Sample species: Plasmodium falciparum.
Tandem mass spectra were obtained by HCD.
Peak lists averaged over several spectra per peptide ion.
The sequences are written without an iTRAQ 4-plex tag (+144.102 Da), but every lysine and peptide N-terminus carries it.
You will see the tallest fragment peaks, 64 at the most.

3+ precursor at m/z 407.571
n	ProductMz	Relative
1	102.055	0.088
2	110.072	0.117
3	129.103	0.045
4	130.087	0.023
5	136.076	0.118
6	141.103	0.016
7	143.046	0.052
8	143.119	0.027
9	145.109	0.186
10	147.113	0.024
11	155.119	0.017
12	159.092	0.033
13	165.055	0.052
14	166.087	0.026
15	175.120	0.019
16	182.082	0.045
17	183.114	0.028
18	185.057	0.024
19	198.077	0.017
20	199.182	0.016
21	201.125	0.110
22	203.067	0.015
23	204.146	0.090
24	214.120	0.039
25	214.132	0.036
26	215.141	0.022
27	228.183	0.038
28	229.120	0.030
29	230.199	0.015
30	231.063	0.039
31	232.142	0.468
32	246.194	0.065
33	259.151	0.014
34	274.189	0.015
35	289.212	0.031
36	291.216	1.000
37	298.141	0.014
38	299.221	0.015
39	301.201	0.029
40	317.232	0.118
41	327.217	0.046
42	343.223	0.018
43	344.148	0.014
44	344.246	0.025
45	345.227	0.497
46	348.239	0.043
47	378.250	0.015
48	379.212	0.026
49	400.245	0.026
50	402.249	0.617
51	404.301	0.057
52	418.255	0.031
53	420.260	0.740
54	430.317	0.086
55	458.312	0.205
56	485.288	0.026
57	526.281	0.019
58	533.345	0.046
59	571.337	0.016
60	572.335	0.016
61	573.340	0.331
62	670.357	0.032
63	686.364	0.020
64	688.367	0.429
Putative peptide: SILDDIEK
Estimated confidence: 99%
Mods: only the fixed ones
Elemental formula: C48[13C]6H93N11[15N]2O18
Calculated monoisotopic mass: 1219.6904 Da
Fragment matches: 291.216 (y1), 420.260 (y2), 533.345 (y3), 232.142 (b1), 345.227 (b2), 458.312 (b3), 573.340 (b4), 688.367 (b5), 274.189 (y1-NH3), 402.249 (y2-H2O), 327.217 (b2-H2O), 670.357 (b5-H2O), 204.146 (a1), 317.232 (a2), 430.317 (a3), 201.125 (int. LD-CO), 203.067 (int. DD-CO), 229.120 (int. LD), 231.063 (int. DD), 344.148 (int. LDD), 102.055 (immonium E), 145.109 (tag ion)